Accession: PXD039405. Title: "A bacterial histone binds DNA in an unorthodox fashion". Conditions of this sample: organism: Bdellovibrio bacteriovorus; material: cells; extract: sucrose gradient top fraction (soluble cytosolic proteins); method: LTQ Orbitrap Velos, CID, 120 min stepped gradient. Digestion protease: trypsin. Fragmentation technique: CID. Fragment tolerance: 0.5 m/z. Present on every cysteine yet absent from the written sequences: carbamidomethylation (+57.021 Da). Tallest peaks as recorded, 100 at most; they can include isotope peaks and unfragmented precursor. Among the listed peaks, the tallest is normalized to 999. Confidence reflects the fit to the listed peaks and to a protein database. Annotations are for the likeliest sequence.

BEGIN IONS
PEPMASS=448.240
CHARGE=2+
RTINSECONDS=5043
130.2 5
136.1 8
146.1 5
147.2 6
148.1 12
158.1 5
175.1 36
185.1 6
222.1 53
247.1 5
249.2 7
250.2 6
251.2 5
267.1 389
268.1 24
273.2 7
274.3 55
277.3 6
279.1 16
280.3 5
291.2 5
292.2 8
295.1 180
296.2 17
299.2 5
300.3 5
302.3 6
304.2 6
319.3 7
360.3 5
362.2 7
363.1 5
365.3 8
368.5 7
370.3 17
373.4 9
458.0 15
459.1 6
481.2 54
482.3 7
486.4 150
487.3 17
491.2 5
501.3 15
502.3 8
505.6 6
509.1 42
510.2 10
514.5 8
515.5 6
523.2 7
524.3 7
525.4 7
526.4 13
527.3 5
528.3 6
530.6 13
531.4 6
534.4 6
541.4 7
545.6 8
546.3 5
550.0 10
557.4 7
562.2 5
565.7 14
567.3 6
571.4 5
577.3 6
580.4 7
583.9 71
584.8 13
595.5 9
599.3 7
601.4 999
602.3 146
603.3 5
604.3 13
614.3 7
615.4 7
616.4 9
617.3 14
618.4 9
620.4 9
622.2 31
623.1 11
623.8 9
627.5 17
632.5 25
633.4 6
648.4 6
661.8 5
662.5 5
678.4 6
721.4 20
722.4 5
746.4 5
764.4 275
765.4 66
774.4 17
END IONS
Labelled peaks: 175.1 = y(1) +R, 274.3 = y(2) +V, 486.4 = y(4) +VL, 601.4 = y(5) +D, 764.4 = y(6) +Y, 295.1 = b(2) +MY, 509.1 = b(4) +DV, 622.2 = b(5) +L, 267.1 = a(2), 481.2 = a(4), 487.3 = y(4)+i, 510.2 = b(4)+i, 602.3 = y(5)+i, 623.1 = b(5)+i, 765.4 = y(6)+i
Putative peptide: MYDVLVR [0.99]
Modified residues: none
Formula: C40H66N10O11S
Calculated mass: 894.4633 Da
Bond coverage: 6 of 6
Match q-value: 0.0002
Species: Bdellovibrio bacteriovorus
Observed mass: 894.465 Da